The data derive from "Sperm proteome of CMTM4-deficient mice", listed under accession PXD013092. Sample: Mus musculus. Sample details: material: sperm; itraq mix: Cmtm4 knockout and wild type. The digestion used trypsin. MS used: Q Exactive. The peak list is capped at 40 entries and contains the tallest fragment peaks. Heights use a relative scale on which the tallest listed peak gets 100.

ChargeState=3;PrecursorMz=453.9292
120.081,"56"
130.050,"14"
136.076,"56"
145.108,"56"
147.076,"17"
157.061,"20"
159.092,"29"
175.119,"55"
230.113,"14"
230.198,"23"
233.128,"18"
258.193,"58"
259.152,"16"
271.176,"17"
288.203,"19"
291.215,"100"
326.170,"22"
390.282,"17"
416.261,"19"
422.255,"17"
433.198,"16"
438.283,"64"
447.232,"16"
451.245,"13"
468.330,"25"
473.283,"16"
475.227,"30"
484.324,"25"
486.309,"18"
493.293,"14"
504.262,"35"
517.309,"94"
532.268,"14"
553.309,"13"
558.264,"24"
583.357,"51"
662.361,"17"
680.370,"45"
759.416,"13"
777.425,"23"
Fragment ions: 175.119: y1 +R, 288.203: y2 +L, 416.261: y3 +Q, 517.309: y4 +T, 680.370: y5 +Y, 777.425: y6 +P, 258.193: b1 +[iTRAQ4plex]-I, 468.330: b3 +PL, 583.357: b4 +D, 271.176: y2-NH3, 662.361: y5-H2O, 759.416: y6-H2O, 230.198: a1, 230.113: internal TQ, 326.170: internal PLD, 136.076: imm Y, 145.108: cleaved tag
Best match: [iTRAQ4plex]-IPLDPYTQLR
How sure: 99%
Formula: C60[13C]3H102N15[15N]O17
Intensity explained: 50%
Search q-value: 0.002
Precursor neutral mass: 1358.766 Da
Residues whose order the peaks leave open: P2-L3